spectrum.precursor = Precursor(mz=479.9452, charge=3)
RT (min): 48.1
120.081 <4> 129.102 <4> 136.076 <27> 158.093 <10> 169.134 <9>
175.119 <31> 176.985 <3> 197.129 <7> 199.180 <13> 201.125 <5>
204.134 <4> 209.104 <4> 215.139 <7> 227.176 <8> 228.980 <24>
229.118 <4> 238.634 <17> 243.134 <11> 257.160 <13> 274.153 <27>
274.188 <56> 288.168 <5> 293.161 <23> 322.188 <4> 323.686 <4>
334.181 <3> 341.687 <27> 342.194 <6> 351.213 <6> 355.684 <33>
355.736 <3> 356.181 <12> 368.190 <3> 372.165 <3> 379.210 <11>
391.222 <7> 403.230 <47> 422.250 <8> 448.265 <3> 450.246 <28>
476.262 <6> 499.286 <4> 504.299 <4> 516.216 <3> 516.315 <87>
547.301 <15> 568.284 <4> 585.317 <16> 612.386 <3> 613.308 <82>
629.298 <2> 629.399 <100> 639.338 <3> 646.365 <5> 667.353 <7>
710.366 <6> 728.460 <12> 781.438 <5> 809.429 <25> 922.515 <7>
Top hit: GALHAYPVLLEVR
Conf.: 99%
Chemical formula: C67H108N18O17
Theoretical neutral mass: 1436.8140 Da
Error: -0.1 ppm
Matched intensity: 75%
Bond coverage: 9 of 12
Neutral mass: 1436.814 Da
Order not shown by the fragments: G1-H4
Labelled peaks: 629.399 -> y5 | 516.315 -> y4 | 613.308 -> b6 | 274.188 -> y2 | 403.230 -> y3 | 355.684 -> b7^2 | 175.119 -> y1 | 450.246 -> b5 | 136.076 -> Imm-Y | 809.429 -> b8 | 585.317 -> a6 | 199.180 -> int(LL-CO) | 257.160 -> y2-NH3 | 728.460 -> y6 | 243.134 -> int(LE) | 379.210 -> b4 | 158.093 -> y1-NH3 | 169.134 -> int(PV-CO) | 422.250 -> a5 | 227.176 -> int(LL) | 922.515 -> b9 | 197.129 -> int(PV) | 215.139 -> int(LE-CO) | 710.366 -> b7 | 351.213 -> a4 | 781.438 -> a8 | 201.125 -> int(EV-CO) | 499.286 -> y4-NH3 | 322.188 -> int(ALH) | 209.104 -> int(HA) | 229.118 -> int(EV) | 355.736 -> y6-H2O^2 | 372.165 -> int(HAY)

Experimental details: Sample conditions: organism: Metallosphaera javensis; material: whole cells; treatment: none (host monoculture). Digestion enzyme: trypsin. Spectra were acquired by HCD fragmentation; the instrument was Orbitrap Exploris 480.